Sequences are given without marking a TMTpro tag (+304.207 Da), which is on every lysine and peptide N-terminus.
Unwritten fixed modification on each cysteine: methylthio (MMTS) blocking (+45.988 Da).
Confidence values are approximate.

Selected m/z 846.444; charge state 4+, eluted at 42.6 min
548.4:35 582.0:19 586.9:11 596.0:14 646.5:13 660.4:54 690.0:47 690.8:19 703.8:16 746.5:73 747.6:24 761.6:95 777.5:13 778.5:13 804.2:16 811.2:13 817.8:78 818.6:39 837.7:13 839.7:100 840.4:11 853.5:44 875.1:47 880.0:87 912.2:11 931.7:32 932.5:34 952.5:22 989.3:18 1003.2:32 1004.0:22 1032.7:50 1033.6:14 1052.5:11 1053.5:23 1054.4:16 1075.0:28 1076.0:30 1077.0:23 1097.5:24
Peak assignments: 548.4 is y2, 746.5 is y4, 690.0 is y7(2+), 839.7 is y10(2+), 875.1 is y11(2+), 931.7 is y12(2+), 989.3 is y13(2+), 1032.7 is y14(2+), 1097.5 is y15(2+), 777.5 is y16(3+), 811.2 is y17(3+), 952.5 is b7, 1053.5 is b8, 596.0 is b9(2+), 660.4 is b10(2+), 703.8 is b11(2+), 761.6 is b12(2+), 817.8 is b13(2+), 853.5 is b14(2+), 1003.2 is b17(2+), 880.0 is b20(3+), 747.6 is y4 iso1, 1054.4 is b8 iso1
Best hit: GSETGSETHESDLAPSDKEAPTPK
Confidence: firm, 99%
Formula: C125[13C]21H235N31[15N]6O53
Explained intensity: 74%
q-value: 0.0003
Protein match: Protein PRRC2A (PRRC2A, P48634)
Location: 1105-1128
Observed mass: 3381.747 Da

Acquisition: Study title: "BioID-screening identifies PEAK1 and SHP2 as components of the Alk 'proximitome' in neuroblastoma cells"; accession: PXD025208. Source organism: Homo sapiens. Sample details: strain: neuroblastoma cell line expressing inducible ALK-BirA*; material: cells; extract: streptavidin pull-down of biotinylated proteins. The proteins were cleaved with trypsin. Which instrument and fragmentation? Orbitrap Fusion Lumos and CID. The fragment scans are low resolution (about ±0.5 m/z).